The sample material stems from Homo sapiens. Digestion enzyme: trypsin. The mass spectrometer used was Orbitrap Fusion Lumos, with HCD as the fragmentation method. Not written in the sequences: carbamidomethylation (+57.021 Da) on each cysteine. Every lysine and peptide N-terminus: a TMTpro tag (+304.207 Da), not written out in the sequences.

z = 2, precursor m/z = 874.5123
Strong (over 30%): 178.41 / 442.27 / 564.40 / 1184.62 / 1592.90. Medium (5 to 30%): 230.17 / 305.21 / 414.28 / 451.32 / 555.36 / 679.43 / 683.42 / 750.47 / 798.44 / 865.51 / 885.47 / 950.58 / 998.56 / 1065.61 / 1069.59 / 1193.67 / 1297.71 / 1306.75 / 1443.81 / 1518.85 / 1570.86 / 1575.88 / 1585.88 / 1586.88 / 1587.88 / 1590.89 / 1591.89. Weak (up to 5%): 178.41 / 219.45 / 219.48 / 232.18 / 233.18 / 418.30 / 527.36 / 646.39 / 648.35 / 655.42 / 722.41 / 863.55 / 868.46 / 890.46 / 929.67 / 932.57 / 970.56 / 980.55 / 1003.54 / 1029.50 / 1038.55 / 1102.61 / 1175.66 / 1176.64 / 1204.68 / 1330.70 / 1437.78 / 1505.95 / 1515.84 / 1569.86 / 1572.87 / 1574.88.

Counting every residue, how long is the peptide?
A total of 10 residues.

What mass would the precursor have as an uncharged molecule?
1747.010 Da, the result of (m/z minus 1.00728) times 2.

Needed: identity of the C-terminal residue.
K = lysine.

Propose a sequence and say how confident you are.
HLQDSLADLK
Probability: 0.99

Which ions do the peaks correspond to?
ion	m/z
b1	442.27
b8	1184.62
y2	564.40
b4	798.44
y1	451.32
y6	950.58
b2	555.36
y9	1306.75
y4	750.47
b7	1069.59
a1	414.28
b9	1297.71
y7	1065.61
prec-H2O 2+	865.51
y8	1193.67
y3	679.43
b5	885.47
cleaved tag	305.21
b3	683.42
b6	998.56
y5	863.55
a2	527.36
a6	970.56
b6-H2O	980.55
y8-H2O	1175.66
y8-NH3	1176.64
a3	655.42
y6-H2O	932.57

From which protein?
Dynamin-binding protein (DNMBP, Q6XZF7), residues 892 to 901.

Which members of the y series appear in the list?
y1, y2, y3, y4, y5, y6, y7, y8 and y9.